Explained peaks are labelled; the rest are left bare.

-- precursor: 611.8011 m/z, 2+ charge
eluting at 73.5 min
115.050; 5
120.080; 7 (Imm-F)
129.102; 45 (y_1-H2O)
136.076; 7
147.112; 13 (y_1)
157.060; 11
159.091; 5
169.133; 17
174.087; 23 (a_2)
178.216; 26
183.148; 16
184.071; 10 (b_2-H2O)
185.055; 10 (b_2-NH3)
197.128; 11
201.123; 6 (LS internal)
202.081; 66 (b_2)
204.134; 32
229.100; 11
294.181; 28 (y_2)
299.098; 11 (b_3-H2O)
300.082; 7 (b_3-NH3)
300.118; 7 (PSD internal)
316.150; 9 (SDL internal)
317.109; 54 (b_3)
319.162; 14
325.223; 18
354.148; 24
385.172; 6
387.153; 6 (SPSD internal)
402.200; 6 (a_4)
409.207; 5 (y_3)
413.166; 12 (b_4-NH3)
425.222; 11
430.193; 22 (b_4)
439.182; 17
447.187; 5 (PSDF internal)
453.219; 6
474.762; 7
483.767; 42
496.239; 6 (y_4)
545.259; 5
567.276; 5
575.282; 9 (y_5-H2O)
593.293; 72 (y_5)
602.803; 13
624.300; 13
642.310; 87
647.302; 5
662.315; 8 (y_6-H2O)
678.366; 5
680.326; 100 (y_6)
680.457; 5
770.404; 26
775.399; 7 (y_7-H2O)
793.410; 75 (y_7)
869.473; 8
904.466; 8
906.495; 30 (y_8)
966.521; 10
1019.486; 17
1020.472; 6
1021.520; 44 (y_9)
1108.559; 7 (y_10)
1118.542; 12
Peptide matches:
1. NSDLLSPSDFK [near certain]
Modified residues: none; Chemical formula: C53H83N13O20; Matched intensity: 58%; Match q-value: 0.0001; Species: Macaca mulatta; Observed mass: 1221.588 Da; Order not fixed by the main ion series: none

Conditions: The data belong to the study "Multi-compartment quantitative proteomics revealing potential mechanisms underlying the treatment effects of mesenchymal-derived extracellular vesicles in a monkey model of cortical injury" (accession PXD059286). Biological source: Macaca mulatta. High Select depletion of abundant plasma proteins, detergent-cocktail extraction, precipitation and on-pellet trypsin digestion (SEPOD); nano-LC on 65 cm CSH C18 column, 180 min gradient, Orbitrap Fusion Lumos DDA, 240k MS1, HCD MS2 in Orbitrap. Sample conditions: material: depleted plasma; health: cortical injury of primary motor cortex; time: 14 days after injury (before second infusion). Enzymatic digestion was performed using trypsin. The fragmentation method was HCD, and the measurements were made on Orbitrap Fusion Lumos.